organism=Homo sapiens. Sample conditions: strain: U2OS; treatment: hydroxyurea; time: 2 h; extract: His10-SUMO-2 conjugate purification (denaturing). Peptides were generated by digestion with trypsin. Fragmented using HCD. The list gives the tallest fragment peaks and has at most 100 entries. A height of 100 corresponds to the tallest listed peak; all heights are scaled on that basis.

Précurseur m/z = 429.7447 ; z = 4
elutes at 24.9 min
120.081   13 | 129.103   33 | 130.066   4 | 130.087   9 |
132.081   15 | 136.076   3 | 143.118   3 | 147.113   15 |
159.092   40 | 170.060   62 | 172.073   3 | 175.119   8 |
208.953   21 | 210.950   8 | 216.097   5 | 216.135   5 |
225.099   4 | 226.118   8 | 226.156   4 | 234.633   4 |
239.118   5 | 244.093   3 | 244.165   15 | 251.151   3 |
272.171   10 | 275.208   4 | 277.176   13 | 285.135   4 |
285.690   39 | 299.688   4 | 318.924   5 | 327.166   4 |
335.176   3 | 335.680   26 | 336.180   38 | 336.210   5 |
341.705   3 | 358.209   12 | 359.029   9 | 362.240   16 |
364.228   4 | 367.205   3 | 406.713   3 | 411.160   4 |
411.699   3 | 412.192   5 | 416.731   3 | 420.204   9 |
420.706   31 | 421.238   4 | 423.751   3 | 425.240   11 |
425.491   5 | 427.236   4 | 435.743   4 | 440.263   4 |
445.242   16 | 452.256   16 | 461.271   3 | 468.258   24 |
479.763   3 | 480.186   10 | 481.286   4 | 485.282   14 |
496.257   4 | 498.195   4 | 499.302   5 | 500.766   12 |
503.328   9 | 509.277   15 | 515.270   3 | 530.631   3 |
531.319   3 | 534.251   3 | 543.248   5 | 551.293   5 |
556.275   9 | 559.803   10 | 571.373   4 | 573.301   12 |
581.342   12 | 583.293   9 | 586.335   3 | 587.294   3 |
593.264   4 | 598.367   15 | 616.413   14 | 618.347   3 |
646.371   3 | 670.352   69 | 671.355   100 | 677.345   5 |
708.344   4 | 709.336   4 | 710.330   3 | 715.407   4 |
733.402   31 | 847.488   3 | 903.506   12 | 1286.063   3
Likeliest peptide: KREALTNGLSFHSKK, probability 99%
Modified residues: none
Monoisotopic mass: 1714.9479 Da
Precursor error: +1.1 ppm
Bonds covered: 11 of 14
From protein: Autism susceptibility gene 2 protein (AUTS2, Q8WXX7)
Species: Homo sapiens
Measured neutral mass: 1714.950 Da
Ions assigned: 129.103 y1-H2O, 733.402 y6, 468.258 b4-NH3, 452.256 y8++, 362.240 y3, 509.277 y9++, 147.113 y1, 598.367 b5, 485.282 b4, 120.081 imm. F, 581.342 b5-NH3, 500.766 y9-NH3++, 903.506 y8, 425.240 p-H2O++++, 559.803 y10++, 130.087 y1-NH3, 551.293 y10-NH3++, 499.302 y4, 425.491 p-NH3++++, 234.633 b4-NH3++, 427.236 b8-NH3++, 435.743 b8++, 299.688 b5++, 275.208 y2, 481.286 y4-H2O, 423.751 y7++, 367.205 y6++, 646.371 y5